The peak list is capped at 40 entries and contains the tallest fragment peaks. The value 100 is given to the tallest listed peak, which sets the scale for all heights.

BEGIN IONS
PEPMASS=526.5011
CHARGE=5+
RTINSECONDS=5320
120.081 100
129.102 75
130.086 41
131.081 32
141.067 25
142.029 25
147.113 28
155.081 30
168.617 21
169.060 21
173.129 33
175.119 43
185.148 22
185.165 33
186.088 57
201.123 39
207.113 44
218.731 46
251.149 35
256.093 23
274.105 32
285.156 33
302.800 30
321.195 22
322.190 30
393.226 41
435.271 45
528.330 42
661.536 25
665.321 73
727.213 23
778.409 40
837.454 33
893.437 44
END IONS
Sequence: HLAALLSTQHHIVGVLTPPDKPAGR (prob. 0.90)
Error: +1.2 ppm | Share of listed intensity explained: 17% | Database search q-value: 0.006 | Protein match: Methionyl-tRNA formyltransferase (fmt, B4F1L6) | Residues: 19-43 | Stretches of unproven order: H1-L2, L5-T17, P18-D20, K21-G24
Marked peaks: y1 175.12 | y5 528.33 | b4 393.23 | b2 251.15 | y8 837.45 | b3 322.19
Probable co-eluting peptide: ASDLDDLFR [z=2] - b3 274.11 | y3 435.27 | y5 665.32 | y6 778.41 | y7 893.44

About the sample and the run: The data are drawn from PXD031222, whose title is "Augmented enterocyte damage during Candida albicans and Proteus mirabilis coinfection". Species in the dataset: Candida albicans and Proteus mirabilis HI4320. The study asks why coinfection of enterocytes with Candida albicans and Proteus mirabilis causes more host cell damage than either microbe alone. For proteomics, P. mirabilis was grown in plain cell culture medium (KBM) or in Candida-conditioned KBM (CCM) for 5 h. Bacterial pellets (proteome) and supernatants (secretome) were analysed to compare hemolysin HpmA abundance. Recorded for this sample: strain: HI4320; medium: KBM cell culture medium; treatment: none (unconditioned medium); time: 5 h. Digest: trypsin. Which instrument? Q Exactive HF.